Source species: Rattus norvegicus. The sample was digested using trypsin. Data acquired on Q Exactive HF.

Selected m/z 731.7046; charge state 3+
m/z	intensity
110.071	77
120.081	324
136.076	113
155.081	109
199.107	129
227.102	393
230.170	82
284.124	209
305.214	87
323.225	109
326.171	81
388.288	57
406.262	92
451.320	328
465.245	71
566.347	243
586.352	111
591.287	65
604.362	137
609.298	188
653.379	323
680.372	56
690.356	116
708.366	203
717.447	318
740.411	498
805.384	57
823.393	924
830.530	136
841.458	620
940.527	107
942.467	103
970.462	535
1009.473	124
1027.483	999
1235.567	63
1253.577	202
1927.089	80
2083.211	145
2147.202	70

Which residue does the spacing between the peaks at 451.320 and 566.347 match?
Gap of 115.027 observed, consistent with residue mass 115.027 for aspartate (D).

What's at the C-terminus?
K, lysine.

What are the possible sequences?
[+304.2071]-C[+57.0215]GSVDFGPEVTSSDK[+304.2071] (99%)

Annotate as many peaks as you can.
y1 (451.320), y2 (566.347), y3 (653.379), y4 (740.411), y5 (841.458), y6 (940.527), b1 (465.245), b3 (609.298), b4 (708.366), b5 (823.393), b6 (970.462), b7 (1027.483), b9 (1253.577), b3-H2O (591.287), b4-H2O (690.356), b5-H2O (805.384), b7-H2O (1009.473), b9-H2O (1235.567), a4 (680.372), a6 (942.467), internal-GP (155.081), internal-PE-CO (199.107), internal-PE (227.102), internal-GPE (284.124), internal-PEV (326.171), immonium F (120.081), tag ion (305.214)

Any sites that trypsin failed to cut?
Missed cleavages: none.

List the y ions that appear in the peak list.
y1, y2, y3, y4, y5 and y6.

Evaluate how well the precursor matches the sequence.
Against the calculated m/z of 731.7045, the error is +0.1 ppm.

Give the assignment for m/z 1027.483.
You are looking at b7 at m/z 1027.483, which corresponds to the first 7 residues (CGSVDFG), charge 1+.